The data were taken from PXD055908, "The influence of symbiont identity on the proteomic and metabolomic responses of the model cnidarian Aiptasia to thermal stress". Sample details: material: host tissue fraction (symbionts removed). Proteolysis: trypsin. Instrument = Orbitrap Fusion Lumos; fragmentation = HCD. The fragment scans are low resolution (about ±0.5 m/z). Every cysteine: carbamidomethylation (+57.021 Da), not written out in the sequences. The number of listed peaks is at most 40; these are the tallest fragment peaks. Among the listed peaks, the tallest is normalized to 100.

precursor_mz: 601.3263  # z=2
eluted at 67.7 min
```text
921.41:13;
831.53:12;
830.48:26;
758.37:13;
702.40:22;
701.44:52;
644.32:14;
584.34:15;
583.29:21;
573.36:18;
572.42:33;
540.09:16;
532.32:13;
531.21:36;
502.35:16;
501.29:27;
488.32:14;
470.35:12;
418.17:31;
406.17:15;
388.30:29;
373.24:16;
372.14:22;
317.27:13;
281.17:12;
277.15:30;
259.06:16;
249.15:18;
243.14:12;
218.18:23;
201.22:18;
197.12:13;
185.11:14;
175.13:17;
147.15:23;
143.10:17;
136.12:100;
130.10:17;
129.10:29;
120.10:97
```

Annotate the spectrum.
- y_1 +K, 147.15
- y_2 +A, 218.18
- y_3 +V, 317.27
- y_4 +A, 388.30
- y_6 +AI, 572.42
- y_7 +E, 701.44
- y_8 +E, 830.48
- b_3 +[Gln->pyro-Glu]-QIF, 372.14
- y_1-H2O, 129.10
- y_2-NH3, 201.22
- a_2, 197.12
- b_4 or y_5, 501.29
- imm. F, 120.10
- y_7 iso1, 702.40
- y_8 iso1, 831.53

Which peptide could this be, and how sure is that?
[Gln->pyro-Glu]-QIFEEAIAVAK, probability 0.99

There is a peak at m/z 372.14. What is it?
The ion b_3 accounts for m/z 372.14: the first 3 residues (QIF), charge 1+.

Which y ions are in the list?
y1, y2, y3, y4, y6, y7 and y8.

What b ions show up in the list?
b3.